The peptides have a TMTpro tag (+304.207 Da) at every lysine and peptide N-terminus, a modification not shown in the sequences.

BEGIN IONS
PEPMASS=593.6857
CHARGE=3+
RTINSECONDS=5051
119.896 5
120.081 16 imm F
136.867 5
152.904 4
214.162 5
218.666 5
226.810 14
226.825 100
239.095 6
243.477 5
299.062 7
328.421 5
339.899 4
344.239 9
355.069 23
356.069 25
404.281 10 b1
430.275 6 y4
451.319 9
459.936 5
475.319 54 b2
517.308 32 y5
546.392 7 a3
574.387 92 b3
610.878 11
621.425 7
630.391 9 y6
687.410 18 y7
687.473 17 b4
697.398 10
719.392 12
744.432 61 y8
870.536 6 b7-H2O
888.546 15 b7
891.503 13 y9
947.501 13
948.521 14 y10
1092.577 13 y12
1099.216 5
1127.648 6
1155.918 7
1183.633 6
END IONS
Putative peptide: VAVIGSGFGGLSAAIR - 99%
Modifications: only the fixed ones
Calculated monoisotopic mass: 1778.0375 Da
Explained intensity: 55%
Bonds covered: 11 of 15
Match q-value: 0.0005
Order taken from the database: G5-S6, A13-R16

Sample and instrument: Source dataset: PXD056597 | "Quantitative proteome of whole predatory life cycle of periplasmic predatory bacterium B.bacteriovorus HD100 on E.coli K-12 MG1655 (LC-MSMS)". The sample under study is from Bdellovibrio bacteriovorus HD100. Experimental condition: strain: HD100 and K-12 MG1655; material: cell pellet; genotype: wild type; medium: Ca/HEPES buffer. Digestion was done with trypsin. Recorded on Orbitrap Fusion Lumos.